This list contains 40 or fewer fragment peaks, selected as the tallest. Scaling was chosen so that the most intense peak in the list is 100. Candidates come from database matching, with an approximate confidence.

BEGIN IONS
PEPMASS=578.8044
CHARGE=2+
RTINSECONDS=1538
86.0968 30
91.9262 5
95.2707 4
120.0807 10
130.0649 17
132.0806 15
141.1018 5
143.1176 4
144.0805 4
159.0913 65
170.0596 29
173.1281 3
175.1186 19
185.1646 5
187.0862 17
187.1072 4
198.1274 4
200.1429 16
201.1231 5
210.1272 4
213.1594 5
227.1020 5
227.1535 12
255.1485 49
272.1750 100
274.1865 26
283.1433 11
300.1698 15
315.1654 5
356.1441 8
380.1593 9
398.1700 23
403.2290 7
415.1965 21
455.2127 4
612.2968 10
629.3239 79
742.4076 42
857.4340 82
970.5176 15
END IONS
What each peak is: y1 = 175.1186; y2 = 274.1865; y3 = 403.2290; y5 = 629.3239; y5²⁺ = 315.1654; y6 = 742.4076; y7 = 857.4340; y8 = 970.5176; b2 = 300.1698; b3 = 415.1965; y5-NH3 = 612.2968; a2 = 272.1750; PE internal = 227.1020; PEE internal = 356.1441; DIPE internal = 455.2127; Imm-L/I = 86.0968; Imm-W = 159.0913
Rank 1: WIDIPEEVR - 0.99
Mods: none | Bonds covered: 7 of 8 | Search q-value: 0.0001 | From protein: Tryptophan synthase beta chain (trpB, A3DER4) | Species: Acetivibrio thermocellus

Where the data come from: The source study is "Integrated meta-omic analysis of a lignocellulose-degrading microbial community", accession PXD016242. Conditions of this sample: organism: SEM1b microbial consortium (Ruminiclostridium thermocellum, Coprothermobacter proteolyticus, Methanothermobacter thermautotrophicus and others); material: cells from culture; medium: spruce cellulose medium; time: 18 h. Digestion of the proteins employed trypsin. Which instrument and fragmentation? Q Exactive and HCD.